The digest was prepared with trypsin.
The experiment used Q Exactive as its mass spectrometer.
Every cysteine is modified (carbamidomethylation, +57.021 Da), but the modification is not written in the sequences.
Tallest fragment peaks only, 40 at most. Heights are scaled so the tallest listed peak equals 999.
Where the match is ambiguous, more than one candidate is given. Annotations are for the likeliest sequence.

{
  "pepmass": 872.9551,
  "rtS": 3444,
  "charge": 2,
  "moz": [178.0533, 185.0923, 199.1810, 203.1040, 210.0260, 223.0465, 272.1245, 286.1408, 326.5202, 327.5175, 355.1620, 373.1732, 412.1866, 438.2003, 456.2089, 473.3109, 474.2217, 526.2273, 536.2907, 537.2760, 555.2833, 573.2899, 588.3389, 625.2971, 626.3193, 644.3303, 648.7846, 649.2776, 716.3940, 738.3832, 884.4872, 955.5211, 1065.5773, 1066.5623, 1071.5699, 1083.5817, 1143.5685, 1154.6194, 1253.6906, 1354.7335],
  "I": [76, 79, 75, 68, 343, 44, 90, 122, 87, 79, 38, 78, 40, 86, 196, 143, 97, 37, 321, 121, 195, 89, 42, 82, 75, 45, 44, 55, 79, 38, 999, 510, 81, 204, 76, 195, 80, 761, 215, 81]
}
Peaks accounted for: 473.3109 [y4], 588.3389 [y5 +D], 716.3940 [y6 +Q], 884.4872 [y8 +PA], 955.5211 [y9 +A], 1083.5817 [y10 +Q], 1154.6194 [y11 +A], 1253.6906 [y12 +V], 1354.7335 [y13 +T], 203.1040 [b2 +TT], 1065.5773 [y10-H2O], 1066.5623 [y10-NH3], 185.0923 [b2-H2O], 286.1408 [b3-H2O], 373.1732 [b4-H2O], 474.2217 [b5-H2O], 573.2899 [b6-H2O], 644.3303 [b7-H2O], 412.1866 [PAQD internal], 526.2273 [PAQDN internal], 625.2971 [PAQDNV internal]
Call: TTTSTVAQAPAQDNVLK
Certainty: confident, 99%
Mods: none; Chemical formula: C73H125N21O28; Calculated mass: 1743.9003 Da; Error: -2.7 ppm; Cleavages seen: 10 of 16